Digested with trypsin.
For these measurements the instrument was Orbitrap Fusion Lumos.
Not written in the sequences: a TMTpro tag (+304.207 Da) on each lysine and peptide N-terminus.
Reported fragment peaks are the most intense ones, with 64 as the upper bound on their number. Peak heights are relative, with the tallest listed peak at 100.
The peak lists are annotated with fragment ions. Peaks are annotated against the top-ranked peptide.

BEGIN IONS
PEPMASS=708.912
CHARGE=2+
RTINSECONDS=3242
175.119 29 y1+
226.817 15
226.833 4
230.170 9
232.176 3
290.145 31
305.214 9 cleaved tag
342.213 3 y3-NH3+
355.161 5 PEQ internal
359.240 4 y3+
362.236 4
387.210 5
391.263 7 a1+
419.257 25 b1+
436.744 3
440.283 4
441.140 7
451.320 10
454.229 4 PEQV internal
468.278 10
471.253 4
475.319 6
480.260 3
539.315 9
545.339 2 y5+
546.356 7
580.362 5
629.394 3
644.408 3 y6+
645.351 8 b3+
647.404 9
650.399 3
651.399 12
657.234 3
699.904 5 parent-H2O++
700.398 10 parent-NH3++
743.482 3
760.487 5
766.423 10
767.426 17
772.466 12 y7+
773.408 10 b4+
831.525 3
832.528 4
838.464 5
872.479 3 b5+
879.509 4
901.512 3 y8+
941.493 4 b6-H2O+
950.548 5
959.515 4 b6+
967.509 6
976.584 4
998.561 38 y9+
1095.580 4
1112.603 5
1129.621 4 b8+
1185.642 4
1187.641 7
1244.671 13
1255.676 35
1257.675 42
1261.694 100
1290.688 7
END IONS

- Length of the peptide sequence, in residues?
  A total of 10 residues.

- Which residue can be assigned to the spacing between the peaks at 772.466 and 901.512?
  They sit 129.046 apart, and that matches glutamate (E) (residue mass 129.043).

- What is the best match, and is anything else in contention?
  NPEQVSVALR
ID confidence: secure

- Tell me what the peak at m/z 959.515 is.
  m/z 959.515 represents b6+, namely the first 6 residues (NPEQVS), charge 1+.